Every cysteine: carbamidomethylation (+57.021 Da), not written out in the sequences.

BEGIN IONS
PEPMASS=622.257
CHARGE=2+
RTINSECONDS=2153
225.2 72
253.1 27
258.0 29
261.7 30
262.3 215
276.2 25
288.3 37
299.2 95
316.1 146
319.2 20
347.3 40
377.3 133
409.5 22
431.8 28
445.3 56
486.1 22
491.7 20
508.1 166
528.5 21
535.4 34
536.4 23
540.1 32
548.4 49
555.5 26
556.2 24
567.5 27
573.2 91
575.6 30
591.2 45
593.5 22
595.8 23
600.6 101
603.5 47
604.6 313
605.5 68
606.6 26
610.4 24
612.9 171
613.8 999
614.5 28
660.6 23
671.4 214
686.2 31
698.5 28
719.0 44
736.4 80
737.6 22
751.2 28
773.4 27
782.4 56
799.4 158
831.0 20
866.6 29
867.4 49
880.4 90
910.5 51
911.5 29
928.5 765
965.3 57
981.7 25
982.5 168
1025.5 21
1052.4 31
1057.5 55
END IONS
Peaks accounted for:
mz,ion
262.3,y2 +SR
377.3,y3 +D
508.1,y4 +M
671.4,y5 +Y
799.4,y6 +Q
928.5,y7 +E
1057.5,y8 +E
316.1,b2 +WE
445.3,b3 +E
573.2,b4 +Q
736.4,b5 +Y
867.4,b6 +M
982.5,b7 +D
782.4,y6-NH3
910.5,y7-H2O
299.2,b2-NH3
556.2,b4-NH3
1052.4,b8-NH3
288.3,a2
737.6,b5+i
Best candidate: WEEQYMDSR
Match confidence: 99%
Mods: none; Formula: C53H74N14O19S; Share of listed intensity explained: 47%; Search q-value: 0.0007; Protein match: Ribonuclease H2 subunit A (RNH201, P53942); Position in protein: 267-275; Observed mass: 1242.499 Da

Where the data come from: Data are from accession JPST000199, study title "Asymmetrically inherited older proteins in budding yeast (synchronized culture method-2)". The analysed material came from Saccharomyces cerevisiae. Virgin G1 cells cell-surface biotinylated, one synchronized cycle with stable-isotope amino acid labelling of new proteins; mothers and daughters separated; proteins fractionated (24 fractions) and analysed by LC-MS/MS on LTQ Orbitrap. Conditions of this sample: run type: fraction series; material: daughter cells; time: one synchronized cell cycle from virgin G1 cells; fraction: 2. The digesting enzyme was trypsin. The instrument was LTQ Orbitrap. Fragment tolerance: 0.5 m/z.